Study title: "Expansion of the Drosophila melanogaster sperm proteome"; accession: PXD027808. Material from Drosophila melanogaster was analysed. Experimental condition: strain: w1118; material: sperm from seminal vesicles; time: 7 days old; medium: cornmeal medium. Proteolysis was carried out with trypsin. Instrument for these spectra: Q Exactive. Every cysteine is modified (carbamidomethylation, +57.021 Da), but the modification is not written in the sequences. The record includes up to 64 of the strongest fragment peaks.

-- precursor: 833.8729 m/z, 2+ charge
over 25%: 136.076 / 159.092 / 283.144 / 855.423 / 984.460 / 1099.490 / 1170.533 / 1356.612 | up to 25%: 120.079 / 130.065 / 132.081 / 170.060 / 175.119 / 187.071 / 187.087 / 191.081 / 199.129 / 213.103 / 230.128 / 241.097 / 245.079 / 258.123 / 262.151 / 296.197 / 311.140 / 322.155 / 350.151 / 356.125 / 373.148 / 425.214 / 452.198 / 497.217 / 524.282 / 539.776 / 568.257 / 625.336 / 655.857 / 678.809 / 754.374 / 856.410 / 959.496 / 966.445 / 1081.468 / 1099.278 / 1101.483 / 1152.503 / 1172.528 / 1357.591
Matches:
1. FYWADETETVYSR, probability 99%
Modified residues: none; Formula: C77H103N17O25; Calculated mass: 1665.7311 Da; Bonds covered: 11 of 12; Protein: Dynein heavy chain at 16F (Dhc16F, Q9VWZ3); Location: 1353-1365; Stretches of unproven order: F1-Y2
Interpreted peaks: 120.08 -> immonium F, 136.08 -> immonium Y, 159.09 -> immonium W, 175.12 -> y1, 187.07 -> int. AD, 230.13 -> int. WA-CO, 245.08 -> int. DE, 258.12 -> int. WA, 262.15 -> y2, 283.14 -> a2, 311.14 -> b2, 322.16 -> int. YW-CO, 350.15 -> int. YW, 425.21 -> y3, 497.22 -> b3, 524.28 -> y4, 568.26 -> b4, 625.34 -> y5, 678.81 -> y11^2, 754.37 -> y6, 855.42 -> y7, 966.45 -> y8-H2O, 984.46 -> y8, 1081.47 -> y9-H2O, 1099.49 -> y9, 1152.50 -> y10-H2O, 1170.53 -> y10, 1356.61 -> y11